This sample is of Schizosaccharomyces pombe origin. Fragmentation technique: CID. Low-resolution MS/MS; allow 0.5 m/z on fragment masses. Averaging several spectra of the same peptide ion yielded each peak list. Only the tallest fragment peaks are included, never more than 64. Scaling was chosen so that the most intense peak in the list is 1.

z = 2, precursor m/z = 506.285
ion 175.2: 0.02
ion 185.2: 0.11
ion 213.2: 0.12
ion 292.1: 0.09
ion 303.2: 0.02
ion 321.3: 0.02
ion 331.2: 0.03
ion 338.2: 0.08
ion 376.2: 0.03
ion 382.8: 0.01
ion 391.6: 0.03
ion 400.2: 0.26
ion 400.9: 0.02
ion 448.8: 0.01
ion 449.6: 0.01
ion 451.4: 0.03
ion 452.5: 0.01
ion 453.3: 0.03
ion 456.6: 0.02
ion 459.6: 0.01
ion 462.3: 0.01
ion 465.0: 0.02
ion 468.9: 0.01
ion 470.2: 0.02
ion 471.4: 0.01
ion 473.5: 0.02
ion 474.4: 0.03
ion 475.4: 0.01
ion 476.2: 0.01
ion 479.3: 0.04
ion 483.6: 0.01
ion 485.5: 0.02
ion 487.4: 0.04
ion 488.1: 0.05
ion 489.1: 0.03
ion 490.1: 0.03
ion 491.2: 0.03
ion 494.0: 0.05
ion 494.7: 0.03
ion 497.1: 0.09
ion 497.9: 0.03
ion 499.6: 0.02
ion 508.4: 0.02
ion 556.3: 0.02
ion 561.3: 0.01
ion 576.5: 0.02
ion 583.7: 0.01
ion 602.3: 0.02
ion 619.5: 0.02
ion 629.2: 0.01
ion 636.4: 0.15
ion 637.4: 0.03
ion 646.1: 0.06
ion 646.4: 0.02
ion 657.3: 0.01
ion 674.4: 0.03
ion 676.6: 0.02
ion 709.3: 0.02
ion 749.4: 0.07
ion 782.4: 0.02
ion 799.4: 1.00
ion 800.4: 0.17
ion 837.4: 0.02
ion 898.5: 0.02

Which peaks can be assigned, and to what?
175.2 -> y1 +R; 338.2 -> y2 +Y; 451.4 -> y3 +I; 636.4 -> y5 +QG; 799.4 -> y6 +Y; 400.2 -> y6^2; 898.5 -> y7 +V; 213.2 -> b2 +LV; 376.2 -> b3 +Y; 674.4 -> b6 +QGI; 837.4 -> b7 +Y; 491.2 -> y4-17; 487.4 -> b4-17; 185.2 -> a2; 646.4 -> a6; 497.1 -> precursor-18^2; 452.5 -> y3 13C; 637.4 -> y5 13C; 800.4 -> y6 13C

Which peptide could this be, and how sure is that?
LVYQGIYR, probability 0.99

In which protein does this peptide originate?
Phosphatidylethanolamine N-methyltransferase (cho2, O74787), residues 533 to 540.

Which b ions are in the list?
b2, b3, b6 and b7.

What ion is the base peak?
The ion y6 accounts for m/z 799.4: the last 6 residues (YQGIYR), charge 1+.

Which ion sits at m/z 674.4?
The peak at m/z 674.4 belongs to b6, i.e. the first 6 residues (LVYQGI), charge 1+.